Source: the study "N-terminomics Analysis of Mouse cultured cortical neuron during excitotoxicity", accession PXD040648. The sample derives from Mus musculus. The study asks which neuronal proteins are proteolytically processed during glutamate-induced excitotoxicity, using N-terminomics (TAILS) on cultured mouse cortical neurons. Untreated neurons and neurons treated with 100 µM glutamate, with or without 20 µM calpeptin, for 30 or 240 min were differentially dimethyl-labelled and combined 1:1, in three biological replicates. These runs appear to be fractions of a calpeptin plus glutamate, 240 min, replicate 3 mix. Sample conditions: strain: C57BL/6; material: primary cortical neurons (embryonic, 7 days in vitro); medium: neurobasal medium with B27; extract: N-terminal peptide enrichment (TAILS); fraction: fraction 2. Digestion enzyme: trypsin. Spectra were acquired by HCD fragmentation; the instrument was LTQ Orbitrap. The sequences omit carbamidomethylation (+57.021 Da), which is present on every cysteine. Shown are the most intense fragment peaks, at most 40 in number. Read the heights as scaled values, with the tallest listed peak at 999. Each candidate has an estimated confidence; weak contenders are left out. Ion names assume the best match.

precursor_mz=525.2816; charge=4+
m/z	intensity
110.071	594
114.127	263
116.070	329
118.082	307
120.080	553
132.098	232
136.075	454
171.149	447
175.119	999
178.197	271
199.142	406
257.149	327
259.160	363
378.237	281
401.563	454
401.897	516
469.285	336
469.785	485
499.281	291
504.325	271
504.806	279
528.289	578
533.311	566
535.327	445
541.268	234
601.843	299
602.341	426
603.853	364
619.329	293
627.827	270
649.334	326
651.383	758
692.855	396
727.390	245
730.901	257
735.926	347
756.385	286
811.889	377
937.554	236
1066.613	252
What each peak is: 175.119 y1 +R, 727.390 y6, 499.281 y8^2 +NK[Dimethyl], 627.827 y10^2 +QE, 756.385 y12^2 +QE, 199.142 b2 +VV, 619.329 y10-17^2, 811.889 y13-17^2, 171.149 a2, 110.071 immonium H, 120.080 immonium F
ID: VVIFQQEQENK[Dimethyl]IQSHSR - toss-up, 40%
Measured neutral mass: 2097.097 Da